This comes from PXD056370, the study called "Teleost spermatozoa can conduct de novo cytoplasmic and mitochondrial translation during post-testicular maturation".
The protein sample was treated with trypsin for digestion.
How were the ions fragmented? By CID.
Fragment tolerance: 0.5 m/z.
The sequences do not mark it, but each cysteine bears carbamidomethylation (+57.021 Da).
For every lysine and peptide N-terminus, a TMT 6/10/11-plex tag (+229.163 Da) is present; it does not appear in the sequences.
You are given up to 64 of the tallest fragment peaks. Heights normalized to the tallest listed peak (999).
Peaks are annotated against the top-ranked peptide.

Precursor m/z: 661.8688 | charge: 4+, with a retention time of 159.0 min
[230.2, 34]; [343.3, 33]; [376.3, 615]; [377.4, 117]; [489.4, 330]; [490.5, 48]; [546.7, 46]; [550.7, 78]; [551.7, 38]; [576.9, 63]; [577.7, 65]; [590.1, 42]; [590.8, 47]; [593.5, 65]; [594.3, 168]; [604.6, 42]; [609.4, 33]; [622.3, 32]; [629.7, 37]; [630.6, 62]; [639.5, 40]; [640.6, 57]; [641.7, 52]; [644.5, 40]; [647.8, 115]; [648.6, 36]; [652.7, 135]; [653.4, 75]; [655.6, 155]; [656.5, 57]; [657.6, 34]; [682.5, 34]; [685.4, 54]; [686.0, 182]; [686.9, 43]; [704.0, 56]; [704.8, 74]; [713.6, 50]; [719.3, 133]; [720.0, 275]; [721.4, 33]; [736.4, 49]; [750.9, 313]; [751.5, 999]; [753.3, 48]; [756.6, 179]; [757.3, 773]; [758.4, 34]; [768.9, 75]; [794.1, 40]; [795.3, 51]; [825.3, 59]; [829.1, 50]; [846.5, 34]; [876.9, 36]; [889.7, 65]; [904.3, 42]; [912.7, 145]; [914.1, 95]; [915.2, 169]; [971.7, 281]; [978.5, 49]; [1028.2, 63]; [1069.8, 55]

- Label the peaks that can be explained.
  751.5  y18(3+) or b11-H2O(2+)
376.3  y1
489.4  y2
971.7  b15(2+) or y7-NH3
915.2  b14(2+)
655.6  y10(2+)
719.3  b4-NH3
377.4  y1 M+1
1028.2  b16(2+)
829.1  b12(2+)
736.4  b4
978.5  b6
490.5  y2 M+1

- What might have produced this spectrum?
  1. YNNDLELEDAIHTAILTLK, probability 99%

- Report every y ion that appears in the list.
  y1, y2 and y10.